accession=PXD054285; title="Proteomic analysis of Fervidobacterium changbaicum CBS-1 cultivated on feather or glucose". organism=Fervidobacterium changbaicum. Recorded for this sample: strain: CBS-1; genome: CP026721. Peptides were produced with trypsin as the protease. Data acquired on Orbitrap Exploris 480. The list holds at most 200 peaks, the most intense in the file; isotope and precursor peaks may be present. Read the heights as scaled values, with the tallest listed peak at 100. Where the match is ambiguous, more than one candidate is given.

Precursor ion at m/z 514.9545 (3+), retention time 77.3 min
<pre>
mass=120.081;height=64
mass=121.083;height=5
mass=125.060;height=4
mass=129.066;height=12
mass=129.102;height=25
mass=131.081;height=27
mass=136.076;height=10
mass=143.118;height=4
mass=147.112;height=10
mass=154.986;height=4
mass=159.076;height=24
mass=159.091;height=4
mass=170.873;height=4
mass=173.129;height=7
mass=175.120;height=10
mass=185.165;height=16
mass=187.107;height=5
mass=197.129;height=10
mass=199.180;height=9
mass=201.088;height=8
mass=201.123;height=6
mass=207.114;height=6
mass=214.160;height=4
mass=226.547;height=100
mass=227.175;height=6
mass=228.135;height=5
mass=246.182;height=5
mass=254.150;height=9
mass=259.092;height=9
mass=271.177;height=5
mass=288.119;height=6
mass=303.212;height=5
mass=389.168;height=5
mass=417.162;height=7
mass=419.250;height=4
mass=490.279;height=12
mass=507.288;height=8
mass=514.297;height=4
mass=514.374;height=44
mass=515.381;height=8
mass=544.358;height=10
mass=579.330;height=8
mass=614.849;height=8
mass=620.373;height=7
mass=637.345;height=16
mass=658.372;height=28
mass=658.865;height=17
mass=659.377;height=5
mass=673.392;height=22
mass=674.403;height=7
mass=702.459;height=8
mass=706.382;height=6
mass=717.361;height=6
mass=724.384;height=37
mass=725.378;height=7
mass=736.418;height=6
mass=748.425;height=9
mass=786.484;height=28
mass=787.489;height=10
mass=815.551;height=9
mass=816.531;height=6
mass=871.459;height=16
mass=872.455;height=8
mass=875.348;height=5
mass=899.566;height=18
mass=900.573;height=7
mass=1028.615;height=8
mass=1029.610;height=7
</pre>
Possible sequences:
* AGVSAEEILEQLRK (high, 99%)
Modifications: none
Share of listed intensity explained: 27%
Cleavages seen: 12 of 13
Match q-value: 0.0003
Source protein: Vitamin B12-dependent ribonucleotide reductase (CBS1_01785, A0ABX5QQ49)
Residues: 732-745
Organism: Fervidobacterium changbaicum
Order not fixed by the main ion series: Q11-L12
Assignments:
mz,ion
129.066,b2
129.102,y1-H2O
147.112,y1
228.135,b3
288.119,internal-SAE
303.212,y2
417.162,internal-SAEE
544.358,y4
579.330,y9^2
614.849,y10^2
658.372,y11^2
673.392,y5
736.418,y13^2
786.484,y6
787.489,y6 13C
899.566,y7
900.573,y7 13C
1028.615,y8
1029.610,y8 13C